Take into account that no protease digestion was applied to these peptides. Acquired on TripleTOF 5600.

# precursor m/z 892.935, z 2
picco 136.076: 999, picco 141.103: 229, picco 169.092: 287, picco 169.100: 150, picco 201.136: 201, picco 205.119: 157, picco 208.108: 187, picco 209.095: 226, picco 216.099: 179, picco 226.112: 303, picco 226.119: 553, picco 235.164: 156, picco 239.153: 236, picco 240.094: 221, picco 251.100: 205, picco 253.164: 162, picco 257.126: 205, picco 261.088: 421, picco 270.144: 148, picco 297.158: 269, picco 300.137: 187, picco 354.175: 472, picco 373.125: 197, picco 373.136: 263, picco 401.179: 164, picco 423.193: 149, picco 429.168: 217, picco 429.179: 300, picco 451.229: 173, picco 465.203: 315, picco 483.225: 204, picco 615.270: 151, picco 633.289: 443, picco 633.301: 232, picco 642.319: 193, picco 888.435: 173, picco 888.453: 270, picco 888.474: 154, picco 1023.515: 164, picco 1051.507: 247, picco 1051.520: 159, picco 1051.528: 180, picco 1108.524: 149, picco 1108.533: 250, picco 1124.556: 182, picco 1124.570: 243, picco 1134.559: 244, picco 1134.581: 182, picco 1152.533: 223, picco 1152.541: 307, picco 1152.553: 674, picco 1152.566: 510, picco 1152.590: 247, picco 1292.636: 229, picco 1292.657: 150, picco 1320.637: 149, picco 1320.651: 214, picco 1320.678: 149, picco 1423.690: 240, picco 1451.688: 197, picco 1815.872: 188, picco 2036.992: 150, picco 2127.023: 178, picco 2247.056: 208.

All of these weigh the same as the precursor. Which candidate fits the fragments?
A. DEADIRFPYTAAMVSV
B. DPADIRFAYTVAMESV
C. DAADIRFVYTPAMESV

C = DAADIRFVYTPAMESV.

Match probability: 99%
Matched peaks:
- y2, 205.119
- y4, 465.203
- y6, 633.289
- b4, 373.136
- b6, 642.319
- b8, 888.453
- b9, 1051.520
- b10, 1152.566
- b12, 1320.651
- b13, 1451.688
- y6-H2O, 615.270
- b3-H2O, 240.094
- b10-H2O, 1134.559
- a10, 1124.570
- a12, 1292.657
- TPA internal, 270.144
- PAM internal, 300.137
- PAME internal, 429.179
- imm. Y, 136.076